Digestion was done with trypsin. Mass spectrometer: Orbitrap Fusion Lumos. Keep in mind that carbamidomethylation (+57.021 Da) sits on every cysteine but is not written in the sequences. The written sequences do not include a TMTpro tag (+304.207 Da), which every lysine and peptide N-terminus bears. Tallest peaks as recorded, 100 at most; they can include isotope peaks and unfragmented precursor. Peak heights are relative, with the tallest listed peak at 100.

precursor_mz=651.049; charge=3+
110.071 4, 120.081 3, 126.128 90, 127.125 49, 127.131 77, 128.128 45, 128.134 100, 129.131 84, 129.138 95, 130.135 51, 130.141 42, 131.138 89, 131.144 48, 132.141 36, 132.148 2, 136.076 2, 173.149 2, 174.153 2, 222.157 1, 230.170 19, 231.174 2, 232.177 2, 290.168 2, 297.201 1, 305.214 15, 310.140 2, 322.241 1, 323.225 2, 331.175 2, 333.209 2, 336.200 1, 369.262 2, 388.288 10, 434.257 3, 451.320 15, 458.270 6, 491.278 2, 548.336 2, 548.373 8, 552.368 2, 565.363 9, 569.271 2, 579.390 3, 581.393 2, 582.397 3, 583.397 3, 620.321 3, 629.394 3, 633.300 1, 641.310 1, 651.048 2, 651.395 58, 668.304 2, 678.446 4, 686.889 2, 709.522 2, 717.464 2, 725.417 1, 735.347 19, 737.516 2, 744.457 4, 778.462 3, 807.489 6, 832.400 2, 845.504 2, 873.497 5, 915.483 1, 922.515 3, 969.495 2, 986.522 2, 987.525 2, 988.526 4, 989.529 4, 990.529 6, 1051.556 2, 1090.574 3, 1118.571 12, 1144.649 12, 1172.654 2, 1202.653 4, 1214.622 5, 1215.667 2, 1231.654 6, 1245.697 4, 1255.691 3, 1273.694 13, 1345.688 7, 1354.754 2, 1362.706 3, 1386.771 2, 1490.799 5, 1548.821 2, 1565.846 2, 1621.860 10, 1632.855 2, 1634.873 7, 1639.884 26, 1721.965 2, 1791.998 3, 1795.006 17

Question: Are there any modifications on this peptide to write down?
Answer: No reportable modification.

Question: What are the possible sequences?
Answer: {"KYEDEINK": "99%"}

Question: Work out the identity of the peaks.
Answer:
mz,ion
451.320,y1
565.363,y2
678.446,y3
807.489,y4
922.515,y5
1051.556,y6
1214.622,y7
737.516,b1
369.262,b1^2+
1144.649,b4
1273.694,b5
1386.771,b6
548.336,y2-NH3
1255.691,b5-H2O
709.522,a1
1245.697,a5
651.048,p^3+
136.076,imm Y
305.214,cleaved tag
126.128,tag reporter
127.125,tag reporter
127.131,tag reporter
128.128,tag reporter
128.134,tag reporter
129.131,tag reporter
129.138,tag reporter
130.135,tag reporter
130.141,tag reporter
131.138,tag reporter
131.144,tag reporter
132.141,tag reporter
132.148,tag reporter

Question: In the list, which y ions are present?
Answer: y1, y2, y3, y4, y5, y6 and y7.

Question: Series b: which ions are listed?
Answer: b1, b4, b5 and b6.

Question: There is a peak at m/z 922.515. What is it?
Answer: The peak at m/z 922.515 is y5: the last 5 residues (DEINK), charge 1+.